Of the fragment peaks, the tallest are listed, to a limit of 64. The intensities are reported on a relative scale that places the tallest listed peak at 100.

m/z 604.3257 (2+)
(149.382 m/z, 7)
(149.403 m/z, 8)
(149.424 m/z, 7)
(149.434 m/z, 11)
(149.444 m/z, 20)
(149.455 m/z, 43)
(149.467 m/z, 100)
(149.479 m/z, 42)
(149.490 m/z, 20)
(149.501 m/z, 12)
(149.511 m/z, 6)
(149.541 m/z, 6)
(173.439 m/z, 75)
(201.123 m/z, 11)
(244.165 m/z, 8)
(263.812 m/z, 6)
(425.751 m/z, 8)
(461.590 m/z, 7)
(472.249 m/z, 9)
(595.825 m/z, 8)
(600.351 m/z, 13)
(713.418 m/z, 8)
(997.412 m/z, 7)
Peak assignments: 244.165 [y2 +PK], 472.249 [y5 +GNG], 600.351 [y6 +K], 713.418 [y7 +I], 425.751 [y8^2 +H], 201.123 [a2]
Interpretation: EVEHIKGNGPK - 0.90
PTMs: none
Elemental formula: C52H86N16O17
Calculated mass: 1206.6357 Da
Precursor mass error: +1.0 ppm
Taxon: Clostridioides difficile
Measured neutral mass: 1206.637 Da

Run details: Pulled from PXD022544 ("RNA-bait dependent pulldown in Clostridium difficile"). Sample species: Clostridioides difficile 630. Sample details: strain: 630; material: cell lysate; extract: RNA-bait pull-down eluate (streptavidin beads). Peptides were produced with trypsin as the protease. Acquired on Orbitrap Fusion with HCD.